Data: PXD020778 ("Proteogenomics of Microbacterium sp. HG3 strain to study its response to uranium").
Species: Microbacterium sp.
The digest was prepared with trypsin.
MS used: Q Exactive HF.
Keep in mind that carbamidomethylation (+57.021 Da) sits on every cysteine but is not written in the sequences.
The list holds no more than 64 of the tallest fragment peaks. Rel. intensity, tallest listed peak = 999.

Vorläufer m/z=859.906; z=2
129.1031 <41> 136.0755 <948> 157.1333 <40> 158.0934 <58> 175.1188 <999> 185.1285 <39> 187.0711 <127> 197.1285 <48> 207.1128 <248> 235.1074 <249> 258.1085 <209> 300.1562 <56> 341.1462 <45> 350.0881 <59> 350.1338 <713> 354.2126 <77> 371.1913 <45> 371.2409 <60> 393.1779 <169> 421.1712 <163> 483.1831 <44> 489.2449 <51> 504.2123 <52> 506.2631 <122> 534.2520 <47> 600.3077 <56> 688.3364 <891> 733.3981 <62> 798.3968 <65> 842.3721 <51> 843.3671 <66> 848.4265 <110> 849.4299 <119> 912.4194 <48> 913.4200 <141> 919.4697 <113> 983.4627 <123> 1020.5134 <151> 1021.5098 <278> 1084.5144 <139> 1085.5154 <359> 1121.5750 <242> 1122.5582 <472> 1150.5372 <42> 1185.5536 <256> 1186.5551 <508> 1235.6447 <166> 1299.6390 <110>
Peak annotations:
175.1188	y1 +R
912.4194	y7
983.4627	y8 +A
1084.5144	y9 +T
1185.5536	y10 +T
235.1074	b2 +YA
350.1338	b3 +D
421.1712	b4 +A
534.2520	b5 +L
158.0934	y1-NH3
733.3981	y6-CH4SO
848.4265	y7-CH4SO
1020.5134	y9-CH4SO
207.1128	a2
393.1779	a4
506.2631	a5
157.1333	internal-AL-CO
185.1285	internal-AL
187.0711	internal-AD
258.1085	internal-ADA
300.1562	internal-DAL
371.1913	internal-ADAL
136.0755	imm(Y)
849.4299	y7-CH4SO isotope
Proposed sequence: YADALTTADNIM[Oxidation]TFR (confidence 0.99)
Chemical formula: C74H115N19O26S; Theoretical neutral mass: 1717.7981 Da; Share of listed intensity explained: 56%; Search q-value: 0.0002; Stretches of unproven order: Y1-A2, D9-F14